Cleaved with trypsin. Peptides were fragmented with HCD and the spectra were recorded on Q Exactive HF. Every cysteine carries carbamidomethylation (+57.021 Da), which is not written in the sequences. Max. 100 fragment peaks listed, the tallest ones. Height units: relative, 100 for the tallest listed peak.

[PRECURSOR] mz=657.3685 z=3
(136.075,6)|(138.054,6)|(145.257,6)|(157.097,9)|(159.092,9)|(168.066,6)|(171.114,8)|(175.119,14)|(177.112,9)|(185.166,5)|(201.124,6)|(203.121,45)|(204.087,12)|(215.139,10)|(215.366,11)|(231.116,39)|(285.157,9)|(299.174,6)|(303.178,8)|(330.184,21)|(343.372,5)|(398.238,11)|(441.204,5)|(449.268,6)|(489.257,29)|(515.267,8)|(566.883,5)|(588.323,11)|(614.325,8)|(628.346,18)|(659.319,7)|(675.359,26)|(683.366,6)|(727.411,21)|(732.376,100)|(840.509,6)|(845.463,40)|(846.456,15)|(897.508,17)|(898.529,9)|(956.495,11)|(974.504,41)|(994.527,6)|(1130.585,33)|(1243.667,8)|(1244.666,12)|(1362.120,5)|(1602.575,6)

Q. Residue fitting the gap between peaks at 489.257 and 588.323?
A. It works out to 99.066, which fits valine (V) (residue mass 99.068).

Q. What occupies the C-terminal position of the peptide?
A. Arginine (R).

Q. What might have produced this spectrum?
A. MVVIGAGVIGVELGSVWQR, probability 0.99

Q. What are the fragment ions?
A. 175.119 = y1+ | 303.178 = y2+ | 489.257 = y3+ | 588.323 = y4+ | 675.359 = y5+ | 732.376 = y6+ | 845.463 = y7+ | 974.504 = y8+ | 1130.585 = y10+ | 1243.667 = y11+ | 231.116 = b2+ | 330.184 = b3+ | 628.346 = b7+ | 727.411 = b8+ | 840.509 = b9+ | 897.508 = b10+ | 956.495 = y8-H2O+ | 203.121 = a2+ | 157.097 = int(GV) | 171.114 = int(IG) | 285.157 = int(GAGV) | 159.092 = imm. W | 1244.666 = y11+ M+1

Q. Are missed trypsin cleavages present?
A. Missed sites: 0.